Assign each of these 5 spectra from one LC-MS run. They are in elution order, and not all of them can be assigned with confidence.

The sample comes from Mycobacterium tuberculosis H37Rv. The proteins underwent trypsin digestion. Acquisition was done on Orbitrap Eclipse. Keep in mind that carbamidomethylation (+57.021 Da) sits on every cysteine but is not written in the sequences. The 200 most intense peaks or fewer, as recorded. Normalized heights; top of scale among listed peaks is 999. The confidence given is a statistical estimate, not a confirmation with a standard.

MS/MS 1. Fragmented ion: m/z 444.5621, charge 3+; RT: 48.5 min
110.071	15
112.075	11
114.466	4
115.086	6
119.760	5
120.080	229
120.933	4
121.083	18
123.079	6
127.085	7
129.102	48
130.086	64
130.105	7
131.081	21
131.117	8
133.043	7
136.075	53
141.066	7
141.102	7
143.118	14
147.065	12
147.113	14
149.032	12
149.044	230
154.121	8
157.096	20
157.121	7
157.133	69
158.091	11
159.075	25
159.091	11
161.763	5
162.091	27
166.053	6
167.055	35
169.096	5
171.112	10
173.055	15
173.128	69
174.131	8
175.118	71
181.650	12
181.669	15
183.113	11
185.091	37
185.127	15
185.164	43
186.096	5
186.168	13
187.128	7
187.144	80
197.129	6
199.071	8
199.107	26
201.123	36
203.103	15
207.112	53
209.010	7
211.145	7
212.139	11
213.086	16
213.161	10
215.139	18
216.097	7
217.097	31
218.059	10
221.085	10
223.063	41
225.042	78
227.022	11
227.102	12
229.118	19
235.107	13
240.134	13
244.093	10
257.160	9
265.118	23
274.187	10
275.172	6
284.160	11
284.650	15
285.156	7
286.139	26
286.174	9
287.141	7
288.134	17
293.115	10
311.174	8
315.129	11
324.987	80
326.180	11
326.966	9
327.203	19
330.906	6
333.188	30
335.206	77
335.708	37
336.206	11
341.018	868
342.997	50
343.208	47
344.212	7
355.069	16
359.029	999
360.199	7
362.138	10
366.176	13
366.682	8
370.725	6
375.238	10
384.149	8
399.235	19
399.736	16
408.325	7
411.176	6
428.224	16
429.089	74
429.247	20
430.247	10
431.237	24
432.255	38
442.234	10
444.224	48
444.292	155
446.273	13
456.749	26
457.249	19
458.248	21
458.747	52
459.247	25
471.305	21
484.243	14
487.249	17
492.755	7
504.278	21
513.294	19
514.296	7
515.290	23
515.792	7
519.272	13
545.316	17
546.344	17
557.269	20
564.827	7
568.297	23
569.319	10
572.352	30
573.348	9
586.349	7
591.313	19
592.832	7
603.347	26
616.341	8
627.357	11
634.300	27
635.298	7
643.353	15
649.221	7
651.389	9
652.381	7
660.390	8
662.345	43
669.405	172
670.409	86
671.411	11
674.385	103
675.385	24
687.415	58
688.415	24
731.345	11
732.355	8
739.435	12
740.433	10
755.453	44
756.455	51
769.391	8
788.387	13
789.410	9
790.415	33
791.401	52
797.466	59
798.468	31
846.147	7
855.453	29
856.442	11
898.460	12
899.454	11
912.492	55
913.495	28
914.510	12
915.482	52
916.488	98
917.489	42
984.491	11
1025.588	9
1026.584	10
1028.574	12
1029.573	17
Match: ALYESVTHAANR
Estimated confidence: about even
Neutral mass: 1330.664 Da
Peak assignments: 110.071: imm. H | 136.075: imm. Y | 157.133: a2 | 158.091: y1-NH3 | 175.118: y1 | 185.127: b2 | 284.650: y5^2 | 360.199: y3 | 428.224: y8^2 | 431.237: y4 | 484.243: y9-NH3^2 | 492.755: y9^2 | 568.297: y5 | 855.453: y8 | 984.491: y9

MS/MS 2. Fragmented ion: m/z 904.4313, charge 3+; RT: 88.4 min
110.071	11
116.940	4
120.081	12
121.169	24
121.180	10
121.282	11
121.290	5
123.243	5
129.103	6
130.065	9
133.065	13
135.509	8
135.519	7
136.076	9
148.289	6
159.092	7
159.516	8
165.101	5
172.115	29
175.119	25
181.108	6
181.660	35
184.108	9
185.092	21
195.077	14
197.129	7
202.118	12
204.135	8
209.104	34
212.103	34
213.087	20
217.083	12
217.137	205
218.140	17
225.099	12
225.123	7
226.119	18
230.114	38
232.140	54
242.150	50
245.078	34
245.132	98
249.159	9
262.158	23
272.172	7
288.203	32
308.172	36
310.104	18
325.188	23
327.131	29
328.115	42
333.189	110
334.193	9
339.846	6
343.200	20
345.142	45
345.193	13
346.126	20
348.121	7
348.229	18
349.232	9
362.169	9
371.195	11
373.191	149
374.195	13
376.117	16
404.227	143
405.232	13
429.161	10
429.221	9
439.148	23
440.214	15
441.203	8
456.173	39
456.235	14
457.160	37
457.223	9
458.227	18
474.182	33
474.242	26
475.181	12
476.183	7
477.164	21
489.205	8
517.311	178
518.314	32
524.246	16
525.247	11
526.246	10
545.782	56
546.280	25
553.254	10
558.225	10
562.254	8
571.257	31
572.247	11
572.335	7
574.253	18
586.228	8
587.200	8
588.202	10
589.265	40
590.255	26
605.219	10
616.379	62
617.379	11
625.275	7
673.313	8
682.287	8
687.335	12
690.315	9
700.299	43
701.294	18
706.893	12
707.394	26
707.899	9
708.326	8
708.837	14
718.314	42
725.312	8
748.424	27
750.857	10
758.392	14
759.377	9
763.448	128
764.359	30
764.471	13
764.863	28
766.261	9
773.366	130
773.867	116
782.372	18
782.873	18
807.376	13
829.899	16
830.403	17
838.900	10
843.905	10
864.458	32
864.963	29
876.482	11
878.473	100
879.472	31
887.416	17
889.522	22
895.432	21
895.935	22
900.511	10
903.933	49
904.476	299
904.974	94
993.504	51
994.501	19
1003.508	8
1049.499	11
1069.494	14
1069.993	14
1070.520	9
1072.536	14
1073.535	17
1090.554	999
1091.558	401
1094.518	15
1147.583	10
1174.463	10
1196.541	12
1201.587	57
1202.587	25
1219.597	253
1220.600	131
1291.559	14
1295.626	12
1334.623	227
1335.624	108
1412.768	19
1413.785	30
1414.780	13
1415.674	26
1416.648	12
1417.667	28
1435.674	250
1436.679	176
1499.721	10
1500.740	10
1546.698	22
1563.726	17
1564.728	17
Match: HSIADPADIEFVPTTHGEMTSADLR with an M+1 precursor
Estimated confidence: about even
Neutral mass: 2710.272 Da (M+1 peak)
Peak assignments: 110.071: imm. H | 120.081: imm. F | 175.119: y1 | 202.118: y3^2 | 225.099: b2 | 288.203: y2 | 524.246: b5 | 525.247: b5 iso1 | 708.326: y13^2 | 807.376: b8 | 887.416: y16-NH3^2 | 1049.499: b10 | 1295.626: b12 | 1415.674: y13

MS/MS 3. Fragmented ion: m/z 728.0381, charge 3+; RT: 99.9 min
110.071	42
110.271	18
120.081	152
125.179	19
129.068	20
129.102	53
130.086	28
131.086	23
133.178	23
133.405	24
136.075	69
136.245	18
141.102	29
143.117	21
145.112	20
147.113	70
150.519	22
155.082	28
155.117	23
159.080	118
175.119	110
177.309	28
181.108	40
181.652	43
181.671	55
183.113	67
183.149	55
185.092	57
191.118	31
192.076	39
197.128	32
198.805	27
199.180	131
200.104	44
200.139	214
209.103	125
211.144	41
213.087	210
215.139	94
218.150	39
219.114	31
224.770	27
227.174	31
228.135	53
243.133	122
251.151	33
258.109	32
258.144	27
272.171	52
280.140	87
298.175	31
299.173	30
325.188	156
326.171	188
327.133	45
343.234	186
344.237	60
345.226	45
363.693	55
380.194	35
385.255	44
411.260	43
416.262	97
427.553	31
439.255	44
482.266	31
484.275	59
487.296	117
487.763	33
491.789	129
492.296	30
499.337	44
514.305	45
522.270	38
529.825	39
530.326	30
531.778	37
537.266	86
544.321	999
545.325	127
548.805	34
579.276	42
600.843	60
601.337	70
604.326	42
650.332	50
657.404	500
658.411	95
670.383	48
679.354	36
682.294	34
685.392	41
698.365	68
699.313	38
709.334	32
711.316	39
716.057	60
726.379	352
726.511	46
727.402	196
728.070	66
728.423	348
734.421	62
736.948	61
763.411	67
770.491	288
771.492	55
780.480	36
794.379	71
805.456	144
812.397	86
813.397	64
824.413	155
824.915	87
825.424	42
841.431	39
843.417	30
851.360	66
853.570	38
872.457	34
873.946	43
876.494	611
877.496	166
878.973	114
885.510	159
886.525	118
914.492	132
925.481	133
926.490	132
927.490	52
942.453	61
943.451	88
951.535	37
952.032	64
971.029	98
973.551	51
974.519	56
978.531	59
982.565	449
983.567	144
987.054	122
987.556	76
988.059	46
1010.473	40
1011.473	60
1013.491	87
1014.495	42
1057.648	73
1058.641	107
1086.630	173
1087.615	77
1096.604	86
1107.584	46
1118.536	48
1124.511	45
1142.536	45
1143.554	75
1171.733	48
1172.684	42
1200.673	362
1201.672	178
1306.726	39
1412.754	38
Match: LHETMSLLLEATDPDELPR with an M+2 precursor
Estimated confidence: highly likely
Theoretical neutral mass: 2179.0831 Da
Bonds covered: 12 of 18
Species: Mycobacterium tuberculosis
Neutral mass: 2181.092 Da (M+2 peak)
Order not fixed by the main ion series: L1-H2, T4-S6, T12-D13, P14-E16
Peak assignments: 110.071: imm. H | 175.119: y1 | 251.151: b2 | 272.171: y2 | 363.693: y6^2 | 380.194: b3 | 385.255: y3 | 699.313: b6 | 726.379: y6 | 812.397: b7 | 813.397: b7 iso1 | 841.431: y15-H2O^2 | 925.481: b8 | 926.490: b8 iso1 | 927.490: b8 iso2 | 942.453: y8 | 943.451: y8 iso1 | 1013.491: y9 | 1014.495: y9 iso1 | 1142.536: y10

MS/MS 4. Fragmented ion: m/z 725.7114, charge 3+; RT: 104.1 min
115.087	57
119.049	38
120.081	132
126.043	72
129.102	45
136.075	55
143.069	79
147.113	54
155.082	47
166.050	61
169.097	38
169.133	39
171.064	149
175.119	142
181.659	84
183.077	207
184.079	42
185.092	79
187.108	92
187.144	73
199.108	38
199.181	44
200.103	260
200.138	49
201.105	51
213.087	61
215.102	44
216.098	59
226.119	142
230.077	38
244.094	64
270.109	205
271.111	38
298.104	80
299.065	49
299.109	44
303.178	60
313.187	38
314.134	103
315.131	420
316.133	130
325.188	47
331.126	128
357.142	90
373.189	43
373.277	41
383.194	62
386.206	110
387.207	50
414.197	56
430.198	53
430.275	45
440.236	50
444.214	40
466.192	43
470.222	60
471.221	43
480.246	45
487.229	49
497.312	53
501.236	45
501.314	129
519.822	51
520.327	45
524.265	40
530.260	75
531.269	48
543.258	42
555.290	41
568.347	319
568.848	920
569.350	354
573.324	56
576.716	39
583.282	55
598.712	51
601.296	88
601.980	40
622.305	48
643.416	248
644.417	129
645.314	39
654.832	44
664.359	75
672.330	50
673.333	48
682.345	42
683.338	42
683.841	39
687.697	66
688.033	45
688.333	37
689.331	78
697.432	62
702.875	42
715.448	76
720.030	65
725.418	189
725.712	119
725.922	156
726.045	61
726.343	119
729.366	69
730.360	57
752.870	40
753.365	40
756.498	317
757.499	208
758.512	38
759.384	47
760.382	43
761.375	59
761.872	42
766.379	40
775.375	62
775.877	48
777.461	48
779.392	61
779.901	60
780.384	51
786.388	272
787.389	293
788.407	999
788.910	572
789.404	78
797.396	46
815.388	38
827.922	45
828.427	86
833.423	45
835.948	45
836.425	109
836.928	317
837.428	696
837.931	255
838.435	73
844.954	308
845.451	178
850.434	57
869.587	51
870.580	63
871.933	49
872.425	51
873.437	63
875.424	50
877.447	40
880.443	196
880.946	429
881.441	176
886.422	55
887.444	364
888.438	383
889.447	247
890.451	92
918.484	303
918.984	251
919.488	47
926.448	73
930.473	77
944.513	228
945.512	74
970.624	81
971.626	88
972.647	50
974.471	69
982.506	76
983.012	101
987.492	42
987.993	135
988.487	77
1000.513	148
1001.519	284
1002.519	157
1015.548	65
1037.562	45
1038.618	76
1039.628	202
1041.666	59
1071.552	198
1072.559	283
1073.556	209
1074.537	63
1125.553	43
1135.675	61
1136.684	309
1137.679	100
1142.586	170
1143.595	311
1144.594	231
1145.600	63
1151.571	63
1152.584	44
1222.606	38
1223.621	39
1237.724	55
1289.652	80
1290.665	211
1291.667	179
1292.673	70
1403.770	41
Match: none found
Neutral mass: 2174.112 Da

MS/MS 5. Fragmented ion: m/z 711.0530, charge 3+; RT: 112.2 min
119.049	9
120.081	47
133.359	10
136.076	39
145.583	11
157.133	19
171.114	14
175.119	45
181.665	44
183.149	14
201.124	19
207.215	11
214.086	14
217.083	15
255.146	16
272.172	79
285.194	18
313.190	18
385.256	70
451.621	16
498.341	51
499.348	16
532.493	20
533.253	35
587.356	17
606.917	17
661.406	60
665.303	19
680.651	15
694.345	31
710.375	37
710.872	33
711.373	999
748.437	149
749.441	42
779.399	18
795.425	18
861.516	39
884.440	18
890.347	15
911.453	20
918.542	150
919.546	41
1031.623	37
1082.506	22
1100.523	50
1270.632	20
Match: AAGINN(deam)GLTASELGLSYLLPR
Estimated confidence: highly likely
Next best: AAGIN(deam)NGLTASELGLSYLLPR - less likely
The doubt is over which residue is modified.
Theoretical neutral mass: 2130.1321 Da
Error: +2.4 ppm
Bonds covered: 11 of 20
Species: Mycobacterium tuberculosis
Neutral mass: 2130.137 Da
Order not fixed by the main ion series: A1-I4, N5-A10, S11-E12
Peak assignments for the first candidate: 136.076: imm. Y | 171.114: GI internal | 175.119: y1 | 201.124: LS internal | 217.083: SE internal | 255.146: y2-NH3 | 272.172: y2 | 285.194: a4 | 313.190: b4 | 385.256: y3 | 498.341: y4 | 499.348: y4 iso1 | 661.406: y5 | 694.345: b8-H2O | 748.437: y6 | 749.441: y6 iso1 | 861.516: y7 | 884.440: b10 | 918.542: y8 | 919.546: y8 iso1 | 1031.623: y9 | 1082.506: b12-H2O | 1100.523: b12 | 1270.632: b14